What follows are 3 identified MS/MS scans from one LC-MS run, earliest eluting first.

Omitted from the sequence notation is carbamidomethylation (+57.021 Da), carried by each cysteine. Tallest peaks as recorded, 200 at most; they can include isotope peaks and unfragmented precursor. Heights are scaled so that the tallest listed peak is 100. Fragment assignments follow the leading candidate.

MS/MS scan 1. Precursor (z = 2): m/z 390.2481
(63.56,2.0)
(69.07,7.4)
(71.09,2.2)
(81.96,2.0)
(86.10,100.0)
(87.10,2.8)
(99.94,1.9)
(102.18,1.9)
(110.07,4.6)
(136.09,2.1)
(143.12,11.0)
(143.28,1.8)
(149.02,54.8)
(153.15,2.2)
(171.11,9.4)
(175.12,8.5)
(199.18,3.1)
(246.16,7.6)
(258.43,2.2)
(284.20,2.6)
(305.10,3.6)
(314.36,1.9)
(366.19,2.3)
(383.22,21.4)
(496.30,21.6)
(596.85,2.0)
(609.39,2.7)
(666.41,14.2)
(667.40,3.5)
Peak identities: y1 175.12; y2 246.16; y3 383.22; y4 496.30; y5 609.39; y6 666.41; b2 171.11; b3 284.20; y3-NH3 366.19; a2 143.12; immonium L/I 86.10; immonium H 110.07; immonium L/I M+1 87.10
Match: IGIIHAR
Match confidence: firm
Other possibilities: none
Bonds covered: 6 of 6; Taxon: Sordaria macrospora

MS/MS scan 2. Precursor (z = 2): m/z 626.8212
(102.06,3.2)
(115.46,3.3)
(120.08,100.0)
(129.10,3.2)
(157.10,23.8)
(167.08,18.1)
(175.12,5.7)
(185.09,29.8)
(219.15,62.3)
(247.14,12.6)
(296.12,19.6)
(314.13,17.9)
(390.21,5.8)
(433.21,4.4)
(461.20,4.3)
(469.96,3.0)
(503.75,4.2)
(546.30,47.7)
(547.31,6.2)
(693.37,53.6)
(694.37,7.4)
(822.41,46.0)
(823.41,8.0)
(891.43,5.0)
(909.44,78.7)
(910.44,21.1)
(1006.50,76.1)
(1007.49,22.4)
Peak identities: y1 175.12; y3 390.21; y5 546.30; y6 693.37; y7 822.41; y8 909.44; y9 1006.50; y9 2+ 503.75; b2 247.14; y8-H2O 891.43; a2 219.15; internal GV-CO 129.10; internal GV 157.10; internal PS-H2O 167.08; internal PS 185.09; internal PSE-H2O 296.12; internal PSE 314.13; internal EFGV 433.21; internal PSEF 461.20; immonium E 102.06; immonium F 120.08; y5 M+1 547.31; y6 M+1 694.37; y7 M+1 823.41
Match: FVPSEFGVNTR
Match confidence: firm
Other possibilities: none
Bonds covered: 7 of 10; Taxon: Sordaria macrospora

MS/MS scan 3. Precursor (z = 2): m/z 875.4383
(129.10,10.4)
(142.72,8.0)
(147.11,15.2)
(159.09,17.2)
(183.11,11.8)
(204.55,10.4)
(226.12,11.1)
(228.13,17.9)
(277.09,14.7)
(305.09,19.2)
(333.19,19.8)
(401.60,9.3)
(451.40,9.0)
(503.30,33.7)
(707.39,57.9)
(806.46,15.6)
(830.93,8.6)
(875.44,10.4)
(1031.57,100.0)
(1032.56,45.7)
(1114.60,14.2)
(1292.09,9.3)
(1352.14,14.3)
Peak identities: y1 147.11; y2 333.19; y4 503.30; y6 707.39; y7 806.46; y9 1031.57; b2 228.13; y1-H2O 129.10; y10-CH4SO 1114.60; internal PQ 226.12; internal EM(ox) 277.09; immonium W 159.09
Match: LNSGAEM(ox)PQVGFGLWK
Match confidence: good
Other possibilities: none
Bonds covered: 7 of 15; Taxon: Sordaria macrospora

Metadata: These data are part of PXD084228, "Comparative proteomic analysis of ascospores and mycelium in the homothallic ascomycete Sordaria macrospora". This sample is of Sordaria macrospora origin. Sample conditions: genotype: wild type; medium: SWG medium. The peptides come from proteins digested with trypsin. Which instrument and fragmentation? Q Exactive HF and HCD.